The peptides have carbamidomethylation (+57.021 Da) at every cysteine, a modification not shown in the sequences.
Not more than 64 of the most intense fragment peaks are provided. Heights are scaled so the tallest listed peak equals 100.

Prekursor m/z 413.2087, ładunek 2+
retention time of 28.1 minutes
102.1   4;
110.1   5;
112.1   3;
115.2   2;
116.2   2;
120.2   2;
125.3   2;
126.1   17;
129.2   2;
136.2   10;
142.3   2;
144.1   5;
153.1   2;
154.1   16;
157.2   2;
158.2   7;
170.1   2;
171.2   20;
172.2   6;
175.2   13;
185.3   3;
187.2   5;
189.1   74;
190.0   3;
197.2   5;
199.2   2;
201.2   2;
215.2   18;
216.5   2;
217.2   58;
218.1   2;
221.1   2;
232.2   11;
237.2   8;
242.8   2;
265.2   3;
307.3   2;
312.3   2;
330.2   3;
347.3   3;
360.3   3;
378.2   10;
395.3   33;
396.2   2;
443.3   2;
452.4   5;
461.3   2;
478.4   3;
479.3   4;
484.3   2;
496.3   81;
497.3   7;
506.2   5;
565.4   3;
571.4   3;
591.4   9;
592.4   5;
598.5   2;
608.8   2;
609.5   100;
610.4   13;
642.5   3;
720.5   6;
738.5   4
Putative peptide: SELTYGR
Posterior probability: 99%
Calculated mass: 824.4028 Da
Precursor mass error: +0.0 ppm
Matched intensity: 73%
Precursor neutral mass: 824.403 Da
Order not shown by the fragments: none
Fragment ions: 609.5 (y5); 496.3 (y4); 189.1 (a2); 217.2 (b2); 395.3 (y3); 215.2 (y2-NH3); 610.4 (y5 13C); 175.2 (y1); 232.2 (y2); 378.2 (y3-NH3); 136.2 (imm. Y); 591.4 (y5-H2O); 158.2 (y1-NH3); 497.3 (y4 13C); 720.5 (y6-H2O); 738.5 (y6); 479.3 (y4-NH3); 478.4 (y4-H2O); 330.2 (b3); 396.2 (y3 13C); 199.2 (b2-H2O); 312.3 (b3-H2O)

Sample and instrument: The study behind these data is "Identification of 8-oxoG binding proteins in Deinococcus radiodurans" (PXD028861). This one is from Deinococcus radiodurans R1 = ATCC 13939 = DSM 20539. Experimental condition: strain: R1 (ATCC 13939); material: whole-cell lysate; genotype: wild type; treatment: 8-oxoG-modified RNA bait; medium: TGY; time: harvested at OD600 0.8; extract: RNA affinity pull-down eluate. The enzyme used for digestion was trypsin. The data were collected using HCD fragmentation. Fragments were measured at unit resolution, so match them within 0.5 m/z.